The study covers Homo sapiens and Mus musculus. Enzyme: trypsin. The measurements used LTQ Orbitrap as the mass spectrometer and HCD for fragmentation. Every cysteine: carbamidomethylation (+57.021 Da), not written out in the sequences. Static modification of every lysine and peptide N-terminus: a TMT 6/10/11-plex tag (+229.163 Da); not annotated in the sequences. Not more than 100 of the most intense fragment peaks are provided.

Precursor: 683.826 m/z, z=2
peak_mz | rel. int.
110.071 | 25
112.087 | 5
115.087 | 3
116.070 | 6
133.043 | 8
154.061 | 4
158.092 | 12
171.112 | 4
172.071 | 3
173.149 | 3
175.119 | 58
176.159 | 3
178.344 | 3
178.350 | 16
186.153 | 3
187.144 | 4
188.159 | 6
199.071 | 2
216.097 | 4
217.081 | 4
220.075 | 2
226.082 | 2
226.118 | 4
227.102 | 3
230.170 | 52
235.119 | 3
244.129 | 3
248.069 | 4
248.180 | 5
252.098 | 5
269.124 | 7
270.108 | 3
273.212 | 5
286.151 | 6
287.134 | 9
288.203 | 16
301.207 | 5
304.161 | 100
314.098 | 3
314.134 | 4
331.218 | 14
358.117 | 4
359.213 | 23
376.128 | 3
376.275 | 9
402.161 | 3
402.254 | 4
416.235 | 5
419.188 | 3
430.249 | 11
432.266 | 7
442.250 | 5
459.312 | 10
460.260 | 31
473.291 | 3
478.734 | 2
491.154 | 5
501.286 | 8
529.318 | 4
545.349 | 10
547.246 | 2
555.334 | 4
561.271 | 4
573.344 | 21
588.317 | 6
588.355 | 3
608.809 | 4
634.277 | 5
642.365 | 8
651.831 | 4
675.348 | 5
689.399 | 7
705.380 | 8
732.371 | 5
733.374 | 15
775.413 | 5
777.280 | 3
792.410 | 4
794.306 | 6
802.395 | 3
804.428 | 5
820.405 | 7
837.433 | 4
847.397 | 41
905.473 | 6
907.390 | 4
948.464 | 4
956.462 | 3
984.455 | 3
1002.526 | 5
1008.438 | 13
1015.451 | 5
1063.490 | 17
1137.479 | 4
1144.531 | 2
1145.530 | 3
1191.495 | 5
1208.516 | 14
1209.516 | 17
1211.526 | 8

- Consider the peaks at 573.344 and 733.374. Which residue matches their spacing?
  The gap is 160.030, which matches cysteine (C) with carbamidomethylation, residue mass 160.031.

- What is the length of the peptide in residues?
  A total of 9 residues.

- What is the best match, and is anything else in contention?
  ETICSQDER
Estimated confidence: firm, 99%

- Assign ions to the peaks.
  112.087 imm(R-NH3)
133.043 imm(C(cam))
158.092 y1-NH3
175.119 y1
216.097 SQ internal
220.075 CS-CO internal
230.170 cleaved tag
248.069 CS internal
286.151 y2-H2O
287.134 y2-NH3
304.161 y2
331.218 a1
358.117 CSQ-H2O internal
359.213 b1
376.128 CSQ internal
402.161 y3-NH3
419.188 y3
432.266 a2
442.250 b2-H2O
460.260 b2
491.154 CSQD internal
545.349 a3
547.246 y4
555.334 b3-H2O
573.344 b3
634.277 y5
705.380 a4
733.374 b4
777.280 y6-NH3
792.410 a5
794.306 y6
802.395 b5-H2O
820.405 b5
907.390 y7
948.464 b6
1008.438 y8
1063.490 b7
Apparently also in the isolation window: AEASSGDHPTDTEM[Oxidation]K/3 at m/z 684.00, with y1 376.275, b2 430.249, b3 501.286, b4 588.317, b5 675.348, b6 732.371, b7 847.397, b8 984.455